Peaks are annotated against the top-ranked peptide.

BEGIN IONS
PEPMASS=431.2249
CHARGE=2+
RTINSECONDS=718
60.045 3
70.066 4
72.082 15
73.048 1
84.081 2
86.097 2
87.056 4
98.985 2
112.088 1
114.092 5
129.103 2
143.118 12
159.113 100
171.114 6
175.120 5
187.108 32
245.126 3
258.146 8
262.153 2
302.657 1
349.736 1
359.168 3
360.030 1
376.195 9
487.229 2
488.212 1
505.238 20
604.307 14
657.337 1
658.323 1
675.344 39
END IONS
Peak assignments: 175.120 = y1, 262.153 = y2, 376.195 = y3, 505.238 = y4, 604.307 = y5, 302.657 = y5 2+, 675.344 = y6, 187.108 = b2, 258.146 = b3, 245.126 = y2-NH3, 359.168 = y3-NH3, 487.229 = y4-H2O, 488.212 = y4-NH3, 657.337 = y6-H2O, 658.323 = y6-NH3, 60.045 = a1, 159.113 = a2, 143.118 = int(VA-CO), 171.114 = int(VA), 72.082 = Imm-V, 87.056 = Imm-N, 112.088 = Imm-R-NH3
Peptide: SVAVENSR (prob. 0.99)
Precursor mass error: +0.1 ppm
Explained intensity: 93%
Backbone bonds with an ion: 6 of 7
Observed mass: 860.435 Da
Residues the ladder does not order: S1-V2

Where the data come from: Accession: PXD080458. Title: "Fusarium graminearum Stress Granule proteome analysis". The sample analysed here came from Fusarium graminearum. The study characterises heat shock-induced stress granule-like structures in the wheat pathogen Fusarium graminearum, using purification followed by RNA-seq and proteomics. Proteins in the stress granule-enriched fraction were compared with whole-cell lysate under heat shock to find putative stress granule components, such as the mRNA export factor FgYra1. Conditions of this sample: extract: stress granule-enriched fraction. The peptides come from proteins digested with trypsin. Instrument of acquisition: Q Exactive.